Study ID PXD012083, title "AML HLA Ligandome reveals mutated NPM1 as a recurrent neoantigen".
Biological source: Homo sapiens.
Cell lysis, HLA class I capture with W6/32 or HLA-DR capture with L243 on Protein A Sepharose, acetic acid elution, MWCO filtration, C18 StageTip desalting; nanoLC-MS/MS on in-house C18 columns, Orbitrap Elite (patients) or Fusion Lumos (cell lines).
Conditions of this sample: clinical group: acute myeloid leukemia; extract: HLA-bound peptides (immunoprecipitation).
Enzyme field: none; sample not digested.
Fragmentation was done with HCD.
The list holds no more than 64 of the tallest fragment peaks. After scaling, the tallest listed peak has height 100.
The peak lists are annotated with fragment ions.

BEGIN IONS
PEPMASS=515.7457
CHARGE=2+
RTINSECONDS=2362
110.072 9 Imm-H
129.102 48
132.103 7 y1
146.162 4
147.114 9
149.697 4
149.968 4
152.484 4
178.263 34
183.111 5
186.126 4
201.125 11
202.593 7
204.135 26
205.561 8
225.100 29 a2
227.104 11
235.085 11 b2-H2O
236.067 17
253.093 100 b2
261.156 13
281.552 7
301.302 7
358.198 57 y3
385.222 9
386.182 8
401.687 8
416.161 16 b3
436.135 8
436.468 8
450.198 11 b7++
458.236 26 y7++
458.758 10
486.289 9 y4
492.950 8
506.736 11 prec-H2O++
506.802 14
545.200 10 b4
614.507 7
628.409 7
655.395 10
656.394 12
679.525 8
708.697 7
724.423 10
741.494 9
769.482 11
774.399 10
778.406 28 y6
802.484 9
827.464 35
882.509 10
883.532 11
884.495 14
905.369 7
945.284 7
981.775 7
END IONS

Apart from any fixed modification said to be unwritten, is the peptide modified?
No, none to report.

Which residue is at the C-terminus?
L/I, that is, leucine or isoleucine.

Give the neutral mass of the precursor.
1029.477 Da, which is the difference m/z − 1.00728 multiplied by 2.

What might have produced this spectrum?
DHYEKPEL
Confidence: confident, 99%